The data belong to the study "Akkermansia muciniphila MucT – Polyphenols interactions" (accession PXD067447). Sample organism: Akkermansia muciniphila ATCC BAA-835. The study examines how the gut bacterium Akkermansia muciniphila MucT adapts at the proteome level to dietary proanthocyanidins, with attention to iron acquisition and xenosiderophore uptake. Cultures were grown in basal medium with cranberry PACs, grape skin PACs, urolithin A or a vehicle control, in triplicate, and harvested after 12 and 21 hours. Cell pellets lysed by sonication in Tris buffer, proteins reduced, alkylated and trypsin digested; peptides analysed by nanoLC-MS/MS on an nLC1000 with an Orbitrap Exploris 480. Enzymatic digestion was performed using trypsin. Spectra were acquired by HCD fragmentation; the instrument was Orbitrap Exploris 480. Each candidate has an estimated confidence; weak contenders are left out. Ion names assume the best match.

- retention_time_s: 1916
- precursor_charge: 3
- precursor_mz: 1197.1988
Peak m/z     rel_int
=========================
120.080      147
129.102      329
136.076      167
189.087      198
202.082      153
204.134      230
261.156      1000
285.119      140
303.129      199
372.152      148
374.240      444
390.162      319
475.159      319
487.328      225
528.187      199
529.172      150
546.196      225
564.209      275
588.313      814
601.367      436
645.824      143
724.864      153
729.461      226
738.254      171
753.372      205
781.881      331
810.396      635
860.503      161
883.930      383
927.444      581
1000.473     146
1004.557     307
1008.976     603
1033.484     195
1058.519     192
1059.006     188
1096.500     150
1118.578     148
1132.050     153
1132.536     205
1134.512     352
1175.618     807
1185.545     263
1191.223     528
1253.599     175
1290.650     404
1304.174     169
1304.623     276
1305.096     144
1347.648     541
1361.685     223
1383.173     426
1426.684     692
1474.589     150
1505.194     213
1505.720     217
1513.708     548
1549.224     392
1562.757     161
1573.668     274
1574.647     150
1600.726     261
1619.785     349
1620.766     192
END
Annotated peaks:
  204.134 y2
  261.156 y3
  374.240 y4
  487.328 y5
  601.367 y6
  729.461 y7
  860.503 y8
  1004.557 y10
  1175.618 y12
  588.313 y12^2
  1290.650 y13
  645.824 y13^2
  1361.685 y14
  724.864 y15^2
  1505.720 y16
  753.372 y16^2
  1562.757 y17
  781.881 y17^2
  1619.785 y18
  810.396 y18^2
  883.930 y19^2
  927.444 y20^2
  1008.976 y21^2
  1058.519 y22^2
  1132.050 y23^2
  1253.599 y25^2
  1347.648 y27^2
  1383.173 y28^2
  1426.684 y29^2
  1513.708 y30^2
  1549.224 y31^2
  1600.726 y32^2
  1096.500 y33^3
  1134.512 y34^3
  189.087 b2
  303.129 b3
  390.162 b4
  564.209 b6
  738.254 b7
  1474.589 b14
  1573.668 b15
  129.102 y1-H2O
  1000.473 y21-NH3^2
  1505.194 y30-NH3^2
  285.119 b3-H2O
  372.152 b4-H2O
  475.159 b5-H2O
  546.196 b6-H2O
  202.082 int NS
  120.080 imm F
  136.076 imm Y
Top candidate: STNSCAC(+71.04)SASTDKFVYSFGGGSADGNGSMKNLLGGK
Match confidence: 90%
Monoisotopic mass: 3588.5919 Da
Intensity explained: 85%
Backbone bonds with an ion: 29 of 35
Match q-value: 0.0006
Source protein: Pyruvate, phosphate dikinase (Amuc_1974, B2UNS1)
Protein positions: 2-37
Precursor neutral mass: 3588.575 Da